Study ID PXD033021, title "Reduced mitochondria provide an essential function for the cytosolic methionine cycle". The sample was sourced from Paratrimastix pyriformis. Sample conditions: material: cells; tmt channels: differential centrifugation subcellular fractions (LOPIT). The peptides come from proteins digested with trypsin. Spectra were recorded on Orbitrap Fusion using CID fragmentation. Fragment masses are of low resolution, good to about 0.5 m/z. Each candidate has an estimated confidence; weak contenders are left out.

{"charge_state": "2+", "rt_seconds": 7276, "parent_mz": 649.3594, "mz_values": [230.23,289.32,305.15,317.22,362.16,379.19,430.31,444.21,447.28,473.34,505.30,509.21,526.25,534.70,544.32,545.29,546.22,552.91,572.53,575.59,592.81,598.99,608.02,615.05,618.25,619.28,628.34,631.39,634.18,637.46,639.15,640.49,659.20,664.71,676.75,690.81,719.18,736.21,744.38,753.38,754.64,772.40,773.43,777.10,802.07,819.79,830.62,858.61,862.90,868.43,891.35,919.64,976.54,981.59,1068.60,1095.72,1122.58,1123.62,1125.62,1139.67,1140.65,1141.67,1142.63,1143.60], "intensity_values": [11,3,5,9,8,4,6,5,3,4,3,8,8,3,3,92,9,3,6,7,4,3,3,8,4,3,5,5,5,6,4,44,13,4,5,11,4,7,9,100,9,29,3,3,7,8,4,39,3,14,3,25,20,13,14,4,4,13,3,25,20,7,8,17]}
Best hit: [TMT6plex]-SIDNIFGFR (very strong)
Molecular formula: C57[13C]4H93N14[15N]O16 | Monoisotopic mass: 1296.7029 Da | Matched intensity: 57% | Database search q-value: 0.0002 | Residues whose order the peaks leave open: N4-I5
Assignments: y3 = 379.19; y4 = 526.25; y6 = 753.38; y7 = 868.43; y8 = 981.59; b1 = 317.22; b2 = 430.31; b3 = 545.29; b5 = 772.40; b6 = 919.64; b7 = 976.54; b8 = 1123.62; y2-17 = 305.15; y3-17 = 362.16; y4-17 = 509.21; a1 = 289.32; a4 = 631.39; prec-18(2+) = 640.49; b3 iso1 = 546.22; b5 iso1 = 773.43